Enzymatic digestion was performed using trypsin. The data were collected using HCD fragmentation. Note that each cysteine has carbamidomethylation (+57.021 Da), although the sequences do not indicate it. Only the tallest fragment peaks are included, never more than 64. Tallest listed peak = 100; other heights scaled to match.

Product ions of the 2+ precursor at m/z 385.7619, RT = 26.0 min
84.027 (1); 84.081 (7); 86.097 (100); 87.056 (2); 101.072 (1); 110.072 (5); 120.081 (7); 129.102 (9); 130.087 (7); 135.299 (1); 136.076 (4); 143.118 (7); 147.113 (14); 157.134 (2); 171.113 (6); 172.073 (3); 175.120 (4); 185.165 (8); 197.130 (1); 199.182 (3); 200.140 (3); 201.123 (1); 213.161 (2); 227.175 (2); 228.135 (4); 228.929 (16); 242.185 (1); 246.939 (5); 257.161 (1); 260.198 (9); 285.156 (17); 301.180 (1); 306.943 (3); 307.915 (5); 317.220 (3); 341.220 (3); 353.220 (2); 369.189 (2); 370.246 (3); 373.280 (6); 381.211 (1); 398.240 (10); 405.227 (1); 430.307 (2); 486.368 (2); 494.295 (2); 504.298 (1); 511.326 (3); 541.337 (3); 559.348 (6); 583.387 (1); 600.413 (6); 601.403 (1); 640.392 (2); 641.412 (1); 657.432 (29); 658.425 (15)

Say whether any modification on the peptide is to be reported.
No modifications to list.

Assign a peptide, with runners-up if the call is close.
LGNIIIK (99%)

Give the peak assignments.
- K-NH3 immonium, 84.081
- L/I immonium, 86.097
- N immonium, 87.056
- y1-H2O+, 129.102
- y1-NH3+, 130.087
- a2+, 143.118
- y1+, 147.113
- b2+, 171.113
- int(GN), 172.073
- int(II-CO), 199.182
- int(NI-CO), 200.140
- int(II), 227.175
- int(NI), 228.135
- y2-H2O+, 242.185
- a3+, 257.161
- y2+, 260.198
- b3+, 285.156
- int(NII), 341.220
- a4+, 370.246
- y3+, 373.280
- b4-NH3+, 381.211
- b4+, 398.240
- y4+, 486.368
- b5-NH3+, 494.295
- b5+, 511.326
- y5-NH3+, 583.387
- y5+, 600.413
- y6+, 657.432

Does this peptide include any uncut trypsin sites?
It has none.

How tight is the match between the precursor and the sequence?
The theoretical value, m/z 385.7604, yields a relative error of +4.0 ppm.

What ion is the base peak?
The ion L/I immonium accounts for m/z 86.097: the immonium ion of leucine or isoleucine.

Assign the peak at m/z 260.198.
The identity of the m/z 260.198 peak is y2+: the last 2 residues (IK), charge 1+.